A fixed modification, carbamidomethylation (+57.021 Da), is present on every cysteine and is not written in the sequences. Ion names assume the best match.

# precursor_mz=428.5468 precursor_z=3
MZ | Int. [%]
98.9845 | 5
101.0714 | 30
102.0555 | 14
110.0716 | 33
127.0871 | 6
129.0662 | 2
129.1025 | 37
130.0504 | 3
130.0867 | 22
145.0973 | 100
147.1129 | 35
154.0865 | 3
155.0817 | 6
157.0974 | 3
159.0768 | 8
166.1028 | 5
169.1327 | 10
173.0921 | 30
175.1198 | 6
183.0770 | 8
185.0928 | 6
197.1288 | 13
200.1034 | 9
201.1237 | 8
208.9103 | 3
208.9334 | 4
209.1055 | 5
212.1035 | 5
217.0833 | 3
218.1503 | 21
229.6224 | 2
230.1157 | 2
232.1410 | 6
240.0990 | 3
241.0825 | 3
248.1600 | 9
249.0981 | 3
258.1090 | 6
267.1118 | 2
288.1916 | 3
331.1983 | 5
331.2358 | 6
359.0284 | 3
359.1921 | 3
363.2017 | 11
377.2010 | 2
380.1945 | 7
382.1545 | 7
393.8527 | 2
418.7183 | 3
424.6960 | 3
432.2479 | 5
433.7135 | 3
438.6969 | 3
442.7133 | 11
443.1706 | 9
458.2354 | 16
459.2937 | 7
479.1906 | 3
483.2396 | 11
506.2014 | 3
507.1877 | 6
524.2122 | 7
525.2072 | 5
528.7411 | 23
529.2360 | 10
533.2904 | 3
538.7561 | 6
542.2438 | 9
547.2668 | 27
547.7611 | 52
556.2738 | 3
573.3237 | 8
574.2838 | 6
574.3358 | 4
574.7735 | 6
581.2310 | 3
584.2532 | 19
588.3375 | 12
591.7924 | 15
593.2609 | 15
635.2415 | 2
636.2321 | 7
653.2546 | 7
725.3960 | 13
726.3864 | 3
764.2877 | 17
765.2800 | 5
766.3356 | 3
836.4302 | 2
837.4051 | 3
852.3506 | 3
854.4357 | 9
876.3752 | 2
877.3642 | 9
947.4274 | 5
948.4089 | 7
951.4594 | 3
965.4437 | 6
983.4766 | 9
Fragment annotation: y1 +K 147.1129; y2 +A 218.1503; y3 +L 331.2358; y4 +Q 459.2937; y5 +E 588.3375; y6 +H 725.3960; y6²⁺ 363.2017; y7 +E 854.4357; y8 +E 983.4766; y9²⁺ +Q 556.2738; y10²⁺ +A 591.7924; b2 +TA 173.0921; y1-H2O 129.1025; y1-NH3 130.0867; y2-NH3 201.1237; y7-H2O 836.4302; y7-NH3 837.4051; y7-H2O²⁺ 418.7183; y8-H2O²⁺ 483.2396; y9-H2O²⁺ 547.2668; y9-NH3²⁺ 547.7611; b2-H2O 155.0817; a2 145.0973; internal AQ 200.1034; internal QE-CO 230.1157; internal QE-H2O 240.0990; internal EH-H2O 249.0981; internal QE 258.1090; internal EH 267.1118; internal QEEH 524.2122; imm Q 101.0714; imm E 102.0555; imm H 110.0716
Top hit: TAQEEHEQLAK, 0.99
Molecular formula: C53H86N16O21; Backbone bonds with an ion: 10 of 10; From protein: Glycine/betaine ABC transporter periplasmic protein (RAM_02250, A0A9R0NQU1); Measured neutral mass: 1282.619 Da; Order taken from the database: none

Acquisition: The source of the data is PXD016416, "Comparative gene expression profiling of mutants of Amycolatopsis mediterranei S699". Sample organism: Amycolatopsis mediterranei S699. The sample: material: cells. Enzymatic digestion was performed using trypsin. Source instrument: Q Exactive.